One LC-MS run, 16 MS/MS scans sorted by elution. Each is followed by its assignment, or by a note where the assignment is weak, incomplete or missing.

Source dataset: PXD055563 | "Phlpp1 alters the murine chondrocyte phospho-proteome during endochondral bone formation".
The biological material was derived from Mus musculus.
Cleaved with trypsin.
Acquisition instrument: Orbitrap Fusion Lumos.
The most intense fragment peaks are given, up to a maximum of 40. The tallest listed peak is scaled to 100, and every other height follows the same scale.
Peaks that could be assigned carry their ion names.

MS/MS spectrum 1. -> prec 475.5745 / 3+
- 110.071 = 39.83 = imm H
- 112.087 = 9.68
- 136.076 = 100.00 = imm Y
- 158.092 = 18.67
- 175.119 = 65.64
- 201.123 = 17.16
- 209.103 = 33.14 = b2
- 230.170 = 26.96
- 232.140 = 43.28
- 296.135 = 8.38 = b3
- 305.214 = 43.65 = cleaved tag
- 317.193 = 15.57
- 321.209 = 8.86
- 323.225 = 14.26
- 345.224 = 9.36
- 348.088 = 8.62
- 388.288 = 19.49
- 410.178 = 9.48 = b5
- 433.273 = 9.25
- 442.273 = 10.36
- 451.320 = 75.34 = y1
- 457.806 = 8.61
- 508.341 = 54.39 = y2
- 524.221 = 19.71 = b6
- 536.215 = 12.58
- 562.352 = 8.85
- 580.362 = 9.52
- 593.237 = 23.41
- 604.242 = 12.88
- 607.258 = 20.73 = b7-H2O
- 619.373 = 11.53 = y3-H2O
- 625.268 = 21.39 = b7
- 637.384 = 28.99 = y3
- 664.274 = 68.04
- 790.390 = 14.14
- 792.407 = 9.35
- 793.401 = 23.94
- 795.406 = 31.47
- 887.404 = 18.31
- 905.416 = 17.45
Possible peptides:
#1 AHSGGNTYEGK[+304.2071]	99%
Calculated monoisotopic mass: 1423.7016 Da | Organism: Mus musculus

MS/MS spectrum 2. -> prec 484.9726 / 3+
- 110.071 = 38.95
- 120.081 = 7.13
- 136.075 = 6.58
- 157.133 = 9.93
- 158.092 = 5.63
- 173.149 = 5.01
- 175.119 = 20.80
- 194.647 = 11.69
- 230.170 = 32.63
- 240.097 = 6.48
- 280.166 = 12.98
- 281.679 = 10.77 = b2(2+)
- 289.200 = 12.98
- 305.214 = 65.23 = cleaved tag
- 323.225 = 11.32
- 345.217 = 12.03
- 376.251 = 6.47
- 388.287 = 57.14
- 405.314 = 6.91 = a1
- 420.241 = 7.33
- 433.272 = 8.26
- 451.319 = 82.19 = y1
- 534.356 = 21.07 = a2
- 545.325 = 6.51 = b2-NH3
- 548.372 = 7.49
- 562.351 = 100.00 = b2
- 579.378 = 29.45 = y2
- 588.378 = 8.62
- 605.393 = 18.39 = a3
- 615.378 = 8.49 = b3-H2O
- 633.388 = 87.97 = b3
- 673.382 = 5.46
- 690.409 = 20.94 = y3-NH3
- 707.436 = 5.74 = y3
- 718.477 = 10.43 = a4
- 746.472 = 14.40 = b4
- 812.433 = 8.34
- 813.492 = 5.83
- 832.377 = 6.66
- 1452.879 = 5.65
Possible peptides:
#1 K[+304.2071]EALQQK[+304.2071]	80%

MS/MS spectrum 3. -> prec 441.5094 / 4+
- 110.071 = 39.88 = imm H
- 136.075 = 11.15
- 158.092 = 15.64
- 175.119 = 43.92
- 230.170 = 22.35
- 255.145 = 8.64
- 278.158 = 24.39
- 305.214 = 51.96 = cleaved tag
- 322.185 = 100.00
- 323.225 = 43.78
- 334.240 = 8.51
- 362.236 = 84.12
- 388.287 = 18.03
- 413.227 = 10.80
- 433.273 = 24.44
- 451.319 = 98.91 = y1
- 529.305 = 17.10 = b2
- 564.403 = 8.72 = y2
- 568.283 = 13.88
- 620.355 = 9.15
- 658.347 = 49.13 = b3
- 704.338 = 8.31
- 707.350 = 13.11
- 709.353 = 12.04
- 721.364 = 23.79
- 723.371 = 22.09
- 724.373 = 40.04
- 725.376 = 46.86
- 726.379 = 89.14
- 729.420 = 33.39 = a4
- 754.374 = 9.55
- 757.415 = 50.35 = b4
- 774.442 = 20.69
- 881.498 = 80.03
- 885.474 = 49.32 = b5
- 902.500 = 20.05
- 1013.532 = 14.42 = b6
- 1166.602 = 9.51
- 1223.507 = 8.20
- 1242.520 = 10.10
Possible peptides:
#1 [+304.2071]-HSEVQQANLK[+304.2071] picked at isotope +1	99%
Calculated monoisotopic mass: 1761.0030 Da | Organism: Mus musculus

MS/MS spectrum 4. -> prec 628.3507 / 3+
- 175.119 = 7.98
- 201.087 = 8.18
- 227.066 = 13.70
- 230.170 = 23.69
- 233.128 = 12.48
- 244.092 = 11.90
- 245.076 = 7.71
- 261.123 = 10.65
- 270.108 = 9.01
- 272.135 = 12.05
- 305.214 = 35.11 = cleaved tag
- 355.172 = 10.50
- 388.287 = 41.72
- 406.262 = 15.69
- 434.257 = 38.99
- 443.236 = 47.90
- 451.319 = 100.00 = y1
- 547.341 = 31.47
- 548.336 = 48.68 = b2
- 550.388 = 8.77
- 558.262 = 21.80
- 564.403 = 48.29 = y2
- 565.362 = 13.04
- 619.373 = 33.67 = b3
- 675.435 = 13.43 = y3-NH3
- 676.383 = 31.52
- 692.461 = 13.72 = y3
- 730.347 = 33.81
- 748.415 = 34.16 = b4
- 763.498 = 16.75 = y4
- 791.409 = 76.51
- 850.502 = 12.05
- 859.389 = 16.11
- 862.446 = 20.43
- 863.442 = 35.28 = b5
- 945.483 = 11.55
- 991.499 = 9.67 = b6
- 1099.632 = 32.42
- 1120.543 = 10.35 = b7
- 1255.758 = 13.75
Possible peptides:
#1 K[+304.2071]DAEDQEAQLK[+304.2071]	99%
Calculated monoisotopic mass: 1882.0293 Da | Organism: Mus musculus

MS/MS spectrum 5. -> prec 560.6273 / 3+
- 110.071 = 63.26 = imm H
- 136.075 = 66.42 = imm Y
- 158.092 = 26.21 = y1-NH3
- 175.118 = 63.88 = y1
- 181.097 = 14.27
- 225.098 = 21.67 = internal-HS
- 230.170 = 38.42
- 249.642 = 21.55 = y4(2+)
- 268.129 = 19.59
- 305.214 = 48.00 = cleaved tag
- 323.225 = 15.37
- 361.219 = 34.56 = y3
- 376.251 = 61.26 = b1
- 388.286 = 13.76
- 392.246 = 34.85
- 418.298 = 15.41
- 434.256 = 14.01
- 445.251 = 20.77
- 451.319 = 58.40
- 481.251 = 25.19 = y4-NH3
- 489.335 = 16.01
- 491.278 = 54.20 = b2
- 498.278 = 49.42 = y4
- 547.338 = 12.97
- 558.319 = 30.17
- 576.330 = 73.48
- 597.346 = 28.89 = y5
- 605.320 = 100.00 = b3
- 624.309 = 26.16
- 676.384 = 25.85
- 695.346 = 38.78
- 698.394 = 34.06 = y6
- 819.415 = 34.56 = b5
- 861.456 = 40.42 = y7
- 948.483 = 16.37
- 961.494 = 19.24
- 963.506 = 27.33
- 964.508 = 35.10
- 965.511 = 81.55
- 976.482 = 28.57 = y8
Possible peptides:
#1 [+304.2071]-AN[+0.9840]NVDYTVHSVR	98%
Calculated monoisotopic mass: 1678.8599 Da | Organism: Mus musculus

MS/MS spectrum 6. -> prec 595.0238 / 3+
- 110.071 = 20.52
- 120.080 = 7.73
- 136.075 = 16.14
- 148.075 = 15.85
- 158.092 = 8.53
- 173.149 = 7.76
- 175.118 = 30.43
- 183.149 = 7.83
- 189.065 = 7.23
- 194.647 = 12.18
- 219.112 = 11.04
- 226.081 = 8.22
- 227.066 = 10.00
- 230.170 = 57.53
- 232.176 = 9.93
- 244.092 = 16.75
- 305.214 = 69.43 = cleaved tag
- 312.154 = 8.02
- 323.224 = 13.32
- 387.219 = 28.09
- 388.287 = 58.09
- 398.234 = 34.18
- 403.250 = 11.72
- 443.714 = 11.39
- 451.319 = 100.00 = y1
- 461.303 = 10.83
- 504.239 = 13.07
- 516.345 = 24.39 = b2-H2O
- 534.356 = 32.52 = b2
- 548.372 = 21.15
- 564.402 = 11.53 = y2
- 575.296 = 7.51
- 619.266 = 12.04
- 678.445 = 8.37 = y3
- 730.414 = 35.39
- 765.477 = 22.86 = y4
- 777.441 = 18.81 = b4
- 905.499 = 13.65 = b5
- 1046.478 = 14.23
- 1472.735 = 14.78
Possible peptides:
#1 K[+304.2071]TQDQISNIK[+304.2071]	95%
Calculated monoisotopic mass: 1782.0496 Da | Organism: Mus musculus

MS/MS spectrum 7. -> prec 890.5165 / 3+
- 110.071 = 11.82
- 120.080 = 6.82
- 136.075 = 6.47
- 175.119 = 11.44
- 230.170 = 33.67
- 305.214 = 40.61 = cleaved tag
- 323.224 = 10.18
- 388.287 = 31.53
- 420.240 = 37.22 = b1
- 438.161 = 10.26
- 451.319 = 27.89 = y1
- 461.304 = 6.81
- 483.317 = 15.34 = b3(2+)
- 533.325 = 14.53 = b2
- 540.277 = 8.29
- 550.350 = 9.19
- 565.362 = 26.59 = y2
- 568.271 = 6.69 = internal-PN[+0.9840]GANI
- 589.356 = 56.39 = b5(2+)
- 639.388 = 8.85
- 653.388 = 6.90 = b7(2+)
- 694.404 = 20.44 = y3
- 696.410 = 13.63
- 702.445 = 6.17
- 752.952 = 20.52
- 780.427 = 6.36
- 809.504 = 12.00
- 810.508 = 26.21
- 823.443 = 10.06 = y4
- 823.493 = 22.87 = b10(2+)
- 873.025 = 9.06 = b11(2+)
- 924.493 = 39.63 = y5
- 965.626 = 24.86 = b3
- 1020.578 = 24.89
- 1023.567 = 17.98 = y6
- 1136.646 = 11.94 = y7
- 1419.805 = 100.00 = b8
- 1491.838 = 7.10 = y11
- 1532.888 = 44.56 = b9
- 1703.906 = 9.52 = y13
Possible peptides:
#1 [+304.2071]-DLK[+304.2071]PN[+0.9840]GANILVTEENK[+304.2071] picked at isotope +1	90%
Calculated monoisotopic mass: 2667.5265 Da | Organism: Mus musculus

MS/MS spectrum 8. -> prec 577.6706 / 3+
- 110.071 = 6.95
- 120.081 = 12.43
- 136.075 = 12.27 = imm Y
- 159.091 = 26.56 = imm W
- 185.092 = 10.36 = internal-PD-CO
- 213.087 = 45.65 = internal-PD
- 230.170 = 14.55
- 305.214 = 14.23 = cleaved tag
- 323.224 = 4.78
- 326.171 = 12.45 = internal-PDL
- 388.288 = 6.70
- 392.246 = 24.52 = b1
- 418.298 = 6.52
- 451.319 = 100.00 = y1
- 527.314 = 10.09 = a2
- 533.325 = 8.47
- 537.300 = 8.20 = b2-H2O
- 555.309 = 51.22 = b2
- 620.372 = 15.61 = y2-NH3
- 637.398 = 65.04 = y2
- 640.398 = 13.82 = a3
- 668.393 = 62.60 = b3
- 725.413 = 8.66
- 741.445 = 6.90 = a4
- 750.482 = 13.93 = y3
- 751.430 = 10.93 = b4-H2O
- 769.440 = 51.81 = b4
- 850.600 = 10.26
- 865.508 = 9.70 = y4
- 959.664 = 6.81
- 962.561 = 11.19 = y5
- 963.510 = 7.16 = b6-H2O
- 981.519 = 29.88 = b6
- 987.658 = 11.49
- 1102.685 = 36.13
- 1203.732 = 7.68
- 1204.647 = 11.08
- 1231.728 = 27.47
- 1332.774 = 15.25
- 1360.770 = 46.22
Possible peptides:
#1 [+304.2071]-SYLTPDLWK[+304.2071]	99%
Calculated monoisotopic mass: 1729.9900 Da | Organism: Mus musculus

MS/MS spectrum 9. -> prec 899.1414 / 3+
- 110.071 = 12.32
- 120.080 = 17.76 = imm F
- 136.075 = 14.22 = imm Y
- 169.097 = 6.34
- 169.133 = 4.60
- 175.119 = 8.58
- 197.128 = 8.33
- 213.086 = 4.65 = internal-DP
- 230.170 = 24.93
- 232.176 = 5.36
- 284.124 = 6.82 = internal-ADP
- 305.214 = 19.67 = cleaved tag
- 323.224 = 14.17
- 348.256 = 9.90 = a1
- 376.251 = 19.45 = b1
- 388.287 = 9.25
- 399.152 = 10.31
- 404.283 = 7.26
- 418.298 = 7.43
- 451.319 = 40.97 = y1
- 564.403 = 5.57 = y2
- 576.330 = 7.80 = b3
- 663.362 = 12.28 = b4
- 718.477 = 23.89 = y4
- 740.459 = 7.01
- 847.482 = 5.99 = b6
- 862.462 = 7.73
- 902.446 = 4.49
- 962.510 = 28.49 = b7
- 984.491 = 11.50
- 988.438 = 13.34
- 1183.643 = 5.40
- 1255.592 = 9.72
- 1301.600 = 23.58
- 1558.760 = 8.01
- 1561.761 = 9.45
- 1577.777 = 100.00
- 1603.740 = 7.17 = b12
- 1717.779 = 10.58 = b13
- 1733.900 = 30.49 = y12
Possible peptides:
#1 [+304.2071]-AAESLADPTEYENLFPGLK[+304.2071] + a sodium ion in place of a proton (+21.982 Da) (site open)	90%
Organism: Mus musculus

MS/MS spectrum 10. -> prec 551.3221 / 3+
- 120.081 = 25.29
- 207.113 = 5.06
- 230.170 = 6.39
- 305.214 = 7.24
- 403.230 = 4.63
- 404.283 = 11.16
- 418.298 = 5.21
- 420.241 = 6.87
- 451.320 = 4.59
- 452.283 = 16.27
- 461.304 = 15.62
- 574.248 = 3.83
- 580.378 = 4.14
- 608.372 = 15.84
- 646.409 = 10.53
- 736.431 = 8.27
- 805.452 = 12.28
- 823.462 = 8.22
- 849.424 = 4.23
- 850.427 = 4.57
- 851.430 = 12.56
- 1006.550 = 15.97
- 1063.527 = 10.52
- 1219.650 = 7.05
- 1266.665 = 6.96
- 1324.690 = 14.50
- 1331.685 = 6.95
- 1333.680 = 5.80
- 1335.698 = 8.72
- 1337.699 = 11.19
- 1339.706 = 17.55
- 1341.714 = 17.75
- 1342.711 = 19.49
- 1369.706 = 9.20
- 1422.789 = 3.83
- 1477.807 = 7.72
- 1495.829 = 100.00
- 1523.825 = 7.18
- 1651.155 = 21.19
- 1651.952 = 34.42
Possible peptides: unknown

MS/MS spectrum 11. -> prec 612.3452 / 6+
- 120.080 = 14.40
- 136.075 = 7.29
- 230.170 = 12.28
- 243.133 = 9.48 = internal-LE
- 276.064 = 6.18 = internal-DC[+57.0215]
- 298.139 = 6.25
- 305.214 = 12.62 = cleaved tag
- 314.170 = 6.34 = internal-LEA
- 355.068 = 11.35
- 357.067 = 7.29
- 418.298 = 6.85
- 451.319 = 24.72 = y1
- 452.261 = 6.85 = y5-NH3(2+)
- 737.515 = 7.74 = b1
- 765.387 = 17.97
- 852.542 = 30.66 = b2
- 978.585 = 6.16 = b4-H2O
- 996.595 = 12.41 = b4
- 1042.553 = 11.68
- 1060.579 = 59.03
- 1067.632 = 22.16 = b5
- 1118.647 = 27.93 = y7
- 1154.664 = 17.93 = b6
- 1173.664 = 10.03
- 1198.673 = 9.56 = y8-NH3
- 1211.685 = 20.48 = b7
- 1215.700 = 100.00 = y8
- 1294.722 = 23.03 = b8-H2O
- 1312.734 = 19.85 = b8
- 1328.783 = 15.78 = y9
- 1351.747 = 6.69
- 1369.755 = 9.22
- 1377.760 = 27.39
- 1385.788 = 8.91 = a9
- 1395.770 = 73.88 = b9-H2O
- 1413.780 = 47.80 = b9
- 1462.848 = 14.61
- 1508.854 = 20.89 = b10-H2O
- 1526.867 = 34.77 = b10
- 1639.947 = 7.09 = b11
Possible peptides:
#1 [+304.2071]-K[+304.2071]DGSASGTTLLEALDC[+57.0215]ILPPTRPTDK[+304.2071]	99%
Calculated monoisotopic mass: 3668.0276 Da | Organism: Mus musculus

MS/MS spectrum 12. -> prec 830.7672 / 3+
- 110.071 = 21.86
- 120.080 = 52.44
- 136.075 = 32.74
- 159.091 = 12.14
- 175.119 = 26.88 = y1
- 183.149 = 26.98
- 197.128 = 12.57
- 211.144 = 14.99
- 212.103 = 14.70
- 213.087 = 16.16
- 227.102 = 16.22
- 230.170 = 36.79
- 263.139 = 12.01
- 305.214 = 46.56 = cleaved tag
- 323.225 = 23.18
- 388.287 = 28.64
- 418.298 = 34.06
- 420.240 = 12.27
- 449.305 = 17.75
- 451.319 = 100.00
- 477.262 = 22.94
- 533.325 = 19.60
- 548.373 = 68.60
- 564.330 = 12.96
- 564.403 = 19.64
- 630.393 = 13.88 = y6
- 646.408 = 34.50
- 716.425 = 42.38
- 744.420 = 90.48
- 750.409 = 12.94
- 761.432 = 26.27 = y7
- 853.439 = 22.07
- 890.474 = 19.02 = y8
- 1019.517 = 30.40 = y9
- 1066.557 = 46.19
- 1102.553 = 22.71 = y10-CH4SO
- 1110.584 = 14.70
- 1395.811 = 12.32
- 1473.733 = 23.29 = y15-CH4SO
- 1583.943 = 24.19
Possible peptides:
#1 [+304.2071]-GNGPLPLGGSGLM[+15.9949]EEMSALLAR	45%
#2 [+304.2071]-GNGPLP[+15.9949]LGGSGLMEEMSALLAR	5%
#3 [+304.2071]-GNGP[+15.9949]LPLGGSGLMEEMSALLAR	5%
These differ only in where the modification sits.

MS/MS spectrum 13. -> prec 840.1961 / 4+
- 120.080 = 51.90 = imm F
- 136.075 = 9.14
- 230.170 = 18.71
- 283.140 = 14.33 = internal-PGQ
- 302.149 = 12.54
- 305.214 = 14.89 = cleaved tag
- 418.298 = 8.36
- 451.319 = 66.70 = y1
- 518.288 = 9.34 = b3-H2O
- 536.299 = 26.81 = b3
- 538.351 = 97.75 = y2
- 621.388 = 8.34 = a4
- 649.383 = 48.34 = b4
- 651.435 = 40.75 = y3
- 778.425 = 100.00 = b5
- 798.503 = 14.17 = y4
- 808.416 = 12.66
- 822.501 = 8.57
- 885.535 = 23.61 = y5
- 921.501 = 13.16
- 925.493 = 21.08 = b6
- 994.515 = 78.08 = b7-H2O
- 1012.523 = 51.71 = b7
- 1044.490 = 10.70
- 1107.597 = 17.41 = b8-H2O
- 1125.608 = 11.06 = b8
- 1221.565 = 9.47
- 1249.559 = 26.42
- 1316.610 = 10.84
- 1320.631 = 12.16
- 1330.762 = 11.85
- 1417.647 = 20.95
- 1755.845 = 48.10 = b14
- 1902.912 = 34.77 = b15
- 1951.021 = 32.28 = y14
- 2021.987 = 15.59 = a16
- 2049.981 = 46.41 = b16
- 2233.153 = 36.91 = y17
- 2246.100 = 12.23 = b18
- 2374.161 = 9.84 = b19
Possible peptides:
#1 [+304.2071]-SGSLEFSIPGQPNDFFPVQVSFISK[+304.2071] and a sodium ion in place of a proton (+21.982 Da), position not fixed by the fragments	90%
Organism: Mus musculus

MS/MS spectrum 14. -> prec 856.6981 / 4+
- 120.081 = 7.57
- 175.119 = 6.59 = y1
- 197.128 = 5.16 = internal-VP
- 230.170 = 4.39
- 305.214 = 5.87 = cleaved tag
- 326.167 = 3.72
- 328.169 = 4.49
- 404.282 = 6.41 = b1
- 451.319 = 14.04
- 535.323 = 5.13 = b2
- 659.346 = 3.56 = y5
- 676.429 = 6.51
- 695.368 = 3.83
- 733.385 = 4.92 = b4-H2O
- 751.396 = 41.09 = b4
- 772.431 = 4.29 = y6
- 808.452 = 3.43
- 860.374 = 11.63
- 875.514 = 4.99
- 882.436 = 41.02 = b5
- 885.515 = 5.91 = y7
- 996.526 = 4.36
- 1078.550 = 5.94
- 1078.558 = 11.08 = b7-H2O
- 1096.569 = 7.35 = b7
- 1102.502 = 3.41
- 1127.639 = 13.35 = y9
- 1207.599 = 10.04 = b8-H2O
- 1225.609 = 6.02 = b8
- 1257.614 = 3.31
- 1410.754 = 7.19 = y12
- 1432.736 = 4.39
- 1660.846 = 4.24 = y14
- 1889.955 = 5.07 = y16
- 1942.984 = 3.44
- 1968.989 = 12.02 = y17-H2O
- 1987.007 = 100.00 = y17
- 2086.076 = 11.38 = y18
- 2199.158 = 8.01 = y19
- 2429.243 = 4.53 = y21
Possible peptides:
#1 [+304.2071]-VMSEMLTELVPTQVEPADLELLQELNR and a sodium ion in place of a proton (+21.982 Da), position not fixed by the fragments	90%
Organism: Mus musculus

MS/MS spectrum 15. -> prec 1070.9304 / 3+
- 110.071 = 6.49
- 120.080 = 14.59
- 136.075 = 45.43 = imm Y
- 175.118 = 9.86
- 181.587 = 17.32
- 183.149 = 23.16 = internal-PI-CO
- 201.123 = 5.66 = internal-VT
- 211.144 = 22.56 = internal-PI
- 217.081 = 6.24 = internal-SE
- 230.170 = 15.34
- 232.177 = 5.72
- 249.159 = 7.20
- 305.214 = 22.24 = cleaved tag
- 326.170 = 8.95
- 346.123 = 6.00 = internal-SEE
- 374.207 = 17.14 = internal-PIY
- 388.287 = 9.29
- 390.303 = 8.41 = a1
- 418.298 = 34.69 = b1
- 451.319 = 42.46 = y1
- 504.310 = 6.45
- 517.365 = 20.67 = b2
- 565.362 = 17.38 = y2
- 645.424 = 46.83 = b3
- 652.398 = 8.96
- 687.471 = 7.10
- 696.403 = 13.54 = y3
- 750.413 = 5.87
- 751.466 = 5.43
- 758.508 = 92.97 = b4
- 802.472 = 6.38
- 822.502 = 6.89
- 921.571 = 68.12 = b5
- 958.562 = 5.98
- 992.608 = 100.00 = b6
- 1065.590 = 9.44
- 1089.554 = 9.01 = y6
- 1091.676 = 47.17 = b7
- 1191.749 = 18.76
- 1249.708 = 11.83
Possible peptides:
#1 [+304.2071]-LVQLYAVVSEEPIYIVTEYMNK[+304.2071] picked at isotope +1	99%
Calculated monoisotopic mass: 3208.7591 Da | Organism: Mus musculus

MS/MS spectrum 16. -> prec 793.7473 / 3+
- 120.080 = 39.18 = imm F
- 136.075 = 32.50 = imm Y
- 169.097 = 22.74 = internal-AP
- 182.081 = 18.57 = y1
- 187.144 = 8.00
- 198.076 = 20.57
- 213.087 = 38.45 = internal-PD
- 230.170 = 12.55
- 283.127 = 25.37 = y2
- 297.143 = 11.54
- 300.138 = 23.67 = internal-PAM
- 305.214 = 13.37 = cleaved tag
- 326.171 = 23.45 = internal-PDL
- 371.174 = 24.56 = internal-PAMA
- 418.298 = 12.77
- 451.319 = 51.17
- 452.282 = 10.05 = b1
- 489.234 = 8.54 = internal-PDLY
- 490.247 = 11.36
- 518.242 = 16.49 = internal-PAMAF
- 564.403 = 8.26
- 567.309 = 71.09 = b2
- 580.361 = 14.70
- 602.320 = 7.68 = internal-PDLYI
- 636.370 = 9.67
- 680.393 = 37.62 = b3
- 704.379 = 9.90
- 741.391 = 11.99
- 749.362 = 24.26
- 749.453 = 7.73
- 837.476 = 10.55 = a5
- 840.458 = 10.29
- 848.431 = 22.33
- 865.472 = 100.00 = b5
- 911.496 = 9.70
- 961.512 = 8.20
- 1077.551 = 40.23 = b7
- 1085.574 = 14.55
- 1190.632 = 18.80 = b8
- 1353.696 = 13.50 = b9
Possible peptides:
#1 [+304.2071]-FDINAPDLYIPAMAFITY	99%
Calculated monoisotopic mass: 2378.2193 Da | Organism: Mus musculus